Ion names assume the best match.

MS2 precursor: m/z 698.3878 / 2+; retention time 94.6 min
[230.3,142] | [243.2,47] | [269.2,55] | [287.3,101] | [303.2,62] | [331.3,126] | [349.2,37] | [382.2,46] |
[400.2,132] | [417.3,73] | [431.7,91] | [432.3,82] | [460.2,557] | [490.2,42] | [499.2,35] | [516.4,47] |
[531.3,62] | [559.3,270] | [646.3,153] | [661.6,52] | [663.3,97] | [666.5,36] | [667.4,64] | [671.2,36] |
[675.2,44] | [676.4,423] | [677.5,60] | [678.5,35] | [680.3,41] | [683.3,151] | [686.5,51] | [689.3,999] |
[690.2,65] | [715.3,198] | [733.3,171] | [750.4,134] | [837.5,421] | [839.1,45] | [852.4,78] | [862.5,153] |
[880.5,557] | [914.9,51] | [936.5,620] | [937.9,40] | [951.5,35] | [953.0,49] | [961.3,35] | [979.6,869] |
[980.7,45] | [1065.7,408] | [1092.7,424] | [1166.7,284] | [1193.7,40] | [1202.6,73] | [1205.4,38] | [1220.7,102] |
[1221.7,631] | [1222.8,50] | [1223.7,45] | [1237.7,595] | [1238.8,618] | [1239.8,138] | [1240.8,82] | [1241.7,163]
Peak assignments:
y3: 417.3
y4: 516.4
y5: 663.3
y6: 750.4
y7: 837.5
y8: 936.5
y9: 1065.7
b1: 331.3
b2: 460.2
b3: 559.3
b4: 646.3
b5: 733.3
b6: 880.5
b7: 979.6
b8: 1092.7
b9: 1221.7
y3-NH3: 400.2
y4-NH3: 499.2
b6-H2O: 862.5
a1: 303.2
a2: 432.3
a3: 531.3
a7: 951.5
a9: 1193.7
prec-H2O(2+): 689.3
b7 M+1: 980.7
b9 M+1: 1222.8
Best candidate: (tmt)-TEVSSFVLER
Confidence: near certain
Chemical formula: C59[13C]4H103N14[15N]O20 | Intensity explained: 63% | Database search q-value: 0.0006 | Measured neutral mass: 1394.761 Da | Stretches of unproven order: none

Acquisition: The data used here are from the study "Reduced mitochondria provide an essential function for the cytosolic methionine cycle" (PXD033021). Source organism: Paratrimastix pyriformis. Sample conditions: material: cells; tmt channels: differential centrifugation subcellular fractions (LOPIT). Proteolysis was carried out with trypsin. The fragmentation method was CID, and the measurements were made on Orbitrap Fusion. The fragment scans are low resolution (about ±0.5 m/z).